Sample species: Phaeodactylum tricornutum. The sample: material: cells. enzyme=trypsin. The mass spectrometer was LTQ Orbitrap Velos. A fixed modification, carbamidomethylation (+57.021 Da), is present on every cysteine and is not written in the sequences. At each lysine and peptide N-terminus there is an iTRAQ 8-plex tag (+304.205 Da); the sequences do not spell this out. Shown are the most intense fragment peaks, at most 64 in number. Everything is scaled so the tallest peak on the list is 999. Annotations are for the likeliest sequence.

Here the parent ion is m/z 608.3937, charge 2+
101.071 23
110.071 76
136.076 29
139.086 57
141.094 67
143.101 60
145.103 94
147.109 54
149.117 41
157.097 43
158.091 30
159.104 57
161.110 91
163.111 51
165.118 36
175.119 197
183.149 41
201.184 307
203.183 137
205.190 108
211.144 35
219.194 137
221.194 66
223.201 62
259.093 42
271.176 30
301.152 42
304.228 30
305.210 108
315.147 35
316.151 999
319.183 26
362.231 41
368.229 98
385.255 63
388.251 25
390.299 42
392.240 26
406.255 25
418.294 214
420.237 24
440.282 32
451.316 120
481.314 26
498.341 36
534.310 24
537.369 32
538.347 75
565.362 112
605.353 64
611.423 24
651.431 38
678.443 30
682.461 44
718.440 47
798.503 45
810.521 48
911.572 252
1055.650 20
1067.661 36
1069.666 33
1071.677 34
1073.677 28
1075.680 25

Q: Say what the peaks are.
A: y1 +R 175.119, y3 +PL 385.255, y4 +L 498.341, y5 +I 611.423, y6 +A 682.461, y7 +Q 810.521, b1 +T 406.255, b3 +QA 605.353, b4 +I 718.440, y1-NH3 158.091, y2-NH3 271.176, y3-NH3 368.229, y4-NH3 481.314, immonium Q 101.071, cleaved tag 305.210

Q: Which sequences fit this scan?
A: TQAILPLR
Est. probability: 0.99
Competing matches: none

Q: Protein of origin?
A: DNA topoisomerase 2 (PHATRDRAFT_21316, B7G298), residues 526 to 533.

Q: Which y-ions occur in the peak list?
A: y1, y3, y4, y5, y6 and y7.

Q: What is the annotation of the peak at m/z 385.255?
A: Peak m/z 385.255 -> y3: the last 3 residues (PLR), charge 1+.